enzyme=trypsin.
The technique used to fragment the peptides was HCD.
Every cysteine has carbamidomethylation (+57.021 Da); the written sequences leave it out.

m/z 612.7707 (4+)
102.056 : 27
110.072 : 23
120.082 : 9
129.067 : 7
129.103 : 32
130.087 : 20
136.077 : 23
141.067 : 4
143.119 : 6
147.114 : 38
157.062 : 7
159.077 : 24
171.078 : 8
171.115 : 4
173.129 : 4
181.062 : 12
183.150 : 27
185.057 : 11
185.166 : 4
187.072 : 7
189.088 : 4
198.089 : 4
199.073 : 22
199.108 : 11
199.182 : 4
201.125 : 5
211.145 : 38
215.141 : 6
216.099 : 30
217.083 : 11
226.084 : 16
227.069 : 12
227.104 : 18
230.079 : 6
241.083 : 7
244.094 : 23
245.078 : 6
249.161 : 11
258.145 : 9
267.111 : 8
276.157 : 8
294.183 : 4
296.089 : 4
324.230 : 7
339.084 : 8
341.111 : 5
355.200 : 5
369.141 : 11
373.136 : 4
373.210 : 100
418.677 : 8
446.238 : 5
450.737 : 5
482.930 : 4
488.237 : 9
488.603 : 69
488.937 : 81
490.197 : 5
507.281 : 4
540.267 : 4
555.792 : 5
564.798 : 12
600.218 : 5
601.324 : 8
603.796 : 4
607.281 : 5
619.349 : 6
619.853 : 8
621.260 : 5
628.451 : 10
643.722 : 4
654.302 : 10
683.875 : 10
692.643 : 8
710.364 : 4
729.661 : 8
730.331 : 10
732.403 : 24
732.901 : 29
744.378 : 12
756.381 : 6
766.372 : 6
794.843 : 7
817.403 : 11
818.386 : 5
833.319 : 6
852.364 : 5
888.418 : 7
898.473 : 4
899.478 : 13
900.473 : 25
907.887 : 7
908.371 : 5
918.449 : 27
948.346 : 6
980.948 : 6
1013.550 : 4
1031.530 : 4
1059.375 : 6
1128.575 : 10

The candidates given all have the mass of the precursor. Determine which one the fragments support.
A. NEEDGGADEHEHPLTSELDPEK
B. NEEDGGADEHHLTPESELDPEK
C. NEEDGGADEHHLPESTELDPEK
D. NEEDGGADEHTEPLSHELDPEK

Candidate A: NEEDGGADEHEHPLTSELDPEK.

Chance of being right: 99%
Interpreted peaks: y1+ (147.11), y2+ (276.16), y3+ (373.21), y4+ (488.24), y5+ (601.32), y7+ (817.40), y8+ (918.45), y9+ (1031.53), y10+ (1128.58), y10++ (564.80), y13++ (766.37), y15++ (888.42), y18++ (980.95), y18+++ (654.30), y19+++ (692.64), b2+ (244.09), b3+ (373.14), y1-H2O+ (129.10), y1-NH3+ (130.09), y2-H2O+ (258.15), y3-H2O+ (355.20), y10-H2O++ (555.79), b2-H2O+ (226.08), b2-NH3+ (227.07), a2+ (216.10), int(DGG) (230.08), immonium E (102.06), immonium H (110.07)